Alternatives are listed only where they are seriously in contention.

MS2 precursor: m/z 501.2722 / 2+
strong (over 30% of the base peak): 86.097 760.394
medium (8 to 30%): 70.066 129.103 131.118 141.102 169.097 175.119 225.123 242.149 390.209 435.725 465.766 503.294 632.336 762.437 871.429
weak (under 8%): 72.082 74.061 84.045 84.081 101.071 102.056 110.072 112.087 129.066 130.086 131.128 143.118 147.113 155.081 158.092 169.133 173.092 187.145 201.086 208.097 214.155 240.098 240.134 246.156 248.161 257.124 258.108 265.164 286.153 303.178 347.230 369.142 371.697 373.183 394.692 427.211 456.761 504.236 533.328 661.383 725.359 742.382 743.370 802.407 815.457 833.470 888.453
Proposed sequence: IQQELSQR
Probability correct: 99%
Mods: none; Calculated monoisotopic mass: 1000.5302 Da; Mass error: -0.3 ppm; Explained intensity: 59%; Bonds covered: 7 of 7; Protein match: [acyl-carrier-protein] S-malonyltransferase (fabD, Q1D5F1); Residues: 190-197; Organism: Myxococcus xanthus; Order not fixed by the main ion series: none
Peak labels: 175.119 y1, 303.178 y2, 390.209 y3, 503.294 y4, 632.336 y5, 760.394 y6, 888.453 y7, 242.149 b2, 158.092 y1-NH3, 286.153 y2-NH3, 373.183 y3-NH3, 742.382 y6-H2O, 743.370 y6-NH3, 371.697 y6-H2O++, 871.429 y7-NH3, 435.725 y7-H2O++, 225.123 b2-NH3, 214.155 a2, 240.098 int(QE-H2O), 257.124 int(QQ), 258.108 int(QE), 84.045 immonium E-H2O, 86.097 immonium L/I, 101.071 immonium Q, 102.056 immonium E, 112.087 immonium R-NH3
Probable co-eluting peptide: APATQSVVTK, charge 2, m/z 501.28; its peaks: 147.113 y1, 169.097 b2, 240.134 b3, 248.161 y2, 347.230 y3, 533.328 y5, 661.383 y6, 762.437 y7, 833.470 y8

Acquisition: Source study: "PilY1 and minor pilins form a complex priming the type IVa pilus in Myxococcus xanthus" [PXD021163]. Derived from Myxococcus xanthus DK 1622. The digestion used trypsin. The instrument was Q Exactive.